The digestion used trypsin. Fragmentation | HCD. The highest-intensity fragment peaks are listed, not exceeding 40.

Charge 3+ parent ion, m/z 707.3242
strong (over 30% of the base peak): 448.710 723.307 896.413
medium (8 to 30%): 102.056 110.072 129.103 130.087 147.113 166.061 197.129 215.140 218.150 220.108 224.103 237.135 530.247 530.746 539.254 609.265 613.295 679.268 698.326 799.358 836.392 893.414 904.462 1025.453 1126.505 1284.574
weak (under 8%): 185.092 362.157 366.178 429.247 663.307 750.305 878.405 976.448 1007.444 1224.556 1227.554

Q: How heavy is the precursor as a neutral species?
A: Subtract 1.00728 from the m/z and multiply the result by 3: 2118.951 Da.

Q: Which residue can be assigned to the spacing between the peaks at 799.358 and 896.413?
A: A gap of 97.055 fits proline (P), residue mass 97.053.

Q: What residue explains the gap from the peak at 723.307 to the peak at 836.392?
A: The two peaks differ by 113.085; this matches leucine or isoleucine (L/I), residue mass 113.084.

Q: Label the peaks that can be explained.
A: 147.113: y1; 218.150: y2; 613.295: y5; 799.358: y7; 896.413: y8; 448.710: y8^2+; 1025.453: y9; 1126.505: y10; 1227.554: y11; 1284.574: y12; 237.135: b2; 366.178: b3; 609.265: b5; 723.307: b6; 362.157: b6^2+; 836.392: b7; 893.414: b8; 1224.556: b11; 129.103: y1-H2O; 130.087: y1-NH3; 878.405: y8-H2O; 1007.444: y9-H2O; 976.448: b9-H2O; 539.254: b10-H2O^2+; 679.268: PGEHQ[Deamidated]E internal; 102.056: imm(E); 110.072: imm(H)

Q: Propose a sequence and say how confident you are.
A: VHENENIGTTEPGEHQ[Deamidated]EAK
Probability correct: 99%